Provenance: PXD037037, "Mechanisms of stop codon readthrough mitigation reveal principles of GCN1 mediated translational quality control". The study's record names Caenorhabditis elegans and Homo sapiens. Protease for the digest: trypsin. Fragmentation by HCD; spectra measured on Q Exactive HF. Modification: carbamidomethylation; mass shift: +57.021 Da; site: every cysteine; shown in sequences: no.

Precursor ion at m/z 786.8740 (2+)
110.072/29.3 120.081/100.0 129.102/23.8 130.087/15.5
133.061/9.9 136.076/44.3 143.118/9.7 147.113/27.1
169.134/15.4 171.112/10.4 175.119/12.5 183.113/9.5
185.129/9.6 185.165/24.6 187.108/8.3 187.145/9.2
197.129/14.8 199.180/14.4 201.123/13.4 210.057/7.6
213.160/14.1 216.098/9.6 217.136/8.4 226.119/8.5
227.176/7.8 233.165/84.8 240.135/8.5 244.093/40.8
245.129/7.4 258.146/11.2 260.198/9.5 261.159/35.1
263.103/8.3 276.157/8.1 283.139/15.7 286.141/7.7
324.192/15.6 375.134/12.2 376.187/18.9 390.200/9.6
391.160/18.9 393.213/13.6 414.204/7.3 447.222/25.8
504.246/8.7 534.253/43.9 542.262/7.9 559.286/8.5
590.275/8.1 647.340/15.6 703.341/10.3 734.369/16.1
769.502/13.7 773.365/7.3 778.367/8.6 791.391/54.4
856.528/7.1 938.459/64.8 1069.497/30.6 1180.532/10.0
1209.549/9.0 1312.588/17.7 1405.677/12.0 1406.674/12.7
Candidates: {"LFDQMFGSLSGNEK": 0.99}
Molecular formula: C69H105N17O23S
Calculated mass: 1571.7290 Da
Precursor error: +2.8 ppm
Share of listed intensity explained: 63%
Protein's organism: Caenorhabditis elegans
Neutral mass: 1571.733 Da
Order taken from the database: L1-F2
Identified fragments: y1 (147.113) | y2 (276.157) | y3 (390.200) | y4 (447.222) | y5 (534.253) | y6 (647.340) | y7 (734.369) | y8 (791.391) | y9 (938.459) | y10 (1069.497) | y12 (1312.588) | b2 (261.159) | b3 (376.187) | b4 (504.246) | y1-H2O (129.102) | y1-NH3 (130.087) | y2-H2O (258.146) | y11-NH3 (1180.532) | y11-H2O²⁺ (590.275) | a2 (233.165) | precursor-NH3²⁺ (778.367) | SL-H2O internal (183.113) | SL internal (201.123) | DQ-CO internal (216.098) | DQ internal (244.093) | FD internal (263.103) | DQM internal (375.134) | FDQ internal (391.160) | imm F (120.081)